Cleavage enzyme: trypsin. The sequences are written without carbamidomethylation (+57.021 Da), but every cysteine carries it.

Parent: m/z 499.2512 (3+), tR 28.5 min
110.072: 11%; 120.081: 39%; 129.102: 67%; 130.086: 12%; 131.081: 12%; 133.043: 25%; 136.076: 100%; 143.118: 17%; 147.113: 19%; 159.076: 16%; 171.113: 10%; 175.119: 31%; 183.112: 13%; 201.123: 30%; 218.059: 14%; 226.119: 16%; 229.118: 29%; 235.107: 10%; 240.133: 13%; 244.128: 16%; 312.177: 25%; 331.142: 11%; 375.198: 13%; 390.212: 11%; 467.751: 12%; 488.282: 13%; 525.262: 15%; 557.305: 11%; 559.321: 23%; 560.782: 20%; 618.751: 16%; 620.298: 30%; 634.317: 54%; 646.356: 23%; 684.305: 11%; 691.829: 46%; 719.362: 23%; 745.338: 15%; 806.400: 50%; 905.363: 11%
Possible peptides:
  IDFADKSVTENTR [0.99]
Modifications: none
Formula: C63H102N18O24
Calculated monoisotopic mass: 1494.7314 Da
Matched intensity: 44%
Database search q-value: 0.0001
Order not shown by the fragments: T9-E10, N11-T12
Peaks accounted for:
immonium F	120.081
y1	175.119
a2	201.123
b2	229.118
internal DK	244.128
y3	390.212
y8++	467.751
y9++	525.262
y10++	560.782
y5	620.298
y11++	634.317
y12++	691.829
y6	719.362
y7	806.400